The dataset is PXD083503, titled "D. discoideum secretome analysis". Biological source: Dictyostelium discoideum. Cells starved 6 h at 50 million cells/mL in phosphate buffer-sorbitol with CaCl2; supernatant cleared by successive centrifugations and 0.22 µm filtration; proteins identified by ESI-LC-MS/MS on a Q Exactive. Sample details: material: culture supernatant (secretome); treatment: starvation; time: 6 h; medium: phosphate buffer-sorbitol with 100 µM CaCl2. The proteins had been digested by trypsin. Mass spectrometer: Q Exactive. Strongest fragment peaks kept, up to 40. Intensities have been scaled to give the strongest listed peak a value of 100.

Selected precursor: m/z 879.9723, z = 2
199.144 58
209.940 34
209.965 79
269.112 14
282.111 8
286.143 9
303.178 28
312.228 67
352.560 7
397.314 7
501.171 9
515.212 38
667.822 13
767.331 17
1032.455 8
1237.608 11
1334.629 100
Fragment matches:
303.178	y2
767.331	y6
1334.629	y12
667.822	y12^2+
199.144	b2
312.228	b3
Peptide candidates:
1. VVLLPAGTQLGEYDQR - 0.90
Modifications: none; Calculated monoisotopic mass: 1757.9312 Da; Mass error: -0.7 ppm; Cleavages seen: 5 of 15; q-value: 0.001; Protein: Uncharacterized transmembrane protein DDB_G0281067 (DDB_G0281067, Q54UI0); Organism: Dictyostelium discoideum; Measured neutral mass: 1757.930 Da